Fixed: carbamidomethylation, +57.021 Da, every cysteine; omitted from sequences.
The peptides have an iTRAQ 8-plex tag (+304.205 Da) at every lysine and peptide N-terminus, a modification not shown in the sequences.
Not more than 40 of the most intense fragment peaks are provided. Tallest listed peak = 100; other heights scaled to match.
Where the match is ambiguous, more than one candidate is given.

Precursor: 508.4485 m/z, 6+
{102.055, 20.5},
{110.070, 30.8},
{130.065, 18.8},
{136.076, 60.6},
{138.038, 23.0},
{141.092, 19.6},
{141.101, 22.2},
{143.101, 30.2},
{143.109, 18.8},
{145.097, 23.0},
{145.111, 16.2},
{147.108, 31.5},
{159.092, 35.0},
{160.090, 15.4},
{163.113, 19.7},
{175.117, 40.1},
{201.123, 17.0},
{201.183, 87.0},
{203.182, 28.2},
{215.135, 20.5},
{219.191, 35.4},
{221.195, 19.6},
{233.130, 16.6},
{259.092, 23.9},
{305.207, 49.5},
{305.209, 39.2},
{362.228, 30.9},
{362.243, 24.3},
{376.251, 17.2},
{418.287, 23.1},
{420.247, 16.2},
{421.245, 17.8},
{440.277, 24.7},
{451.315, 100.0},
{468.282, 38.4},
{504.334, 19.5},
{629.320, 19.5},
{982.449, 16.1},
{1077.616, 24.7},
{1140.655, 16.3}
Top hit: KGMSQLELEDEVQDDLKR - uncertain
Observed mass: 3044.647 Da
Annotated peaks: imm. E at 102.06; y1 at 175.12; b5 at 1140.66

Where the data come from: Sampled organism(s): Arachis hypogaea. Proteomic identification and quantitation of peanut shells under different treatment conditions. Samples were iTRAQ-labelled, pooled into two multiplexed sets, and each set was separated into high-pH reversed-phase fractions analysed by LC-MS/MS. Sample conditions: run type: fraction series; material: shell; extract: high-pH reversed-phase peptide fraction; itraq channels: mixed treatment conditions. Protease used: trypsin. Instrument: TripleTOF 5600.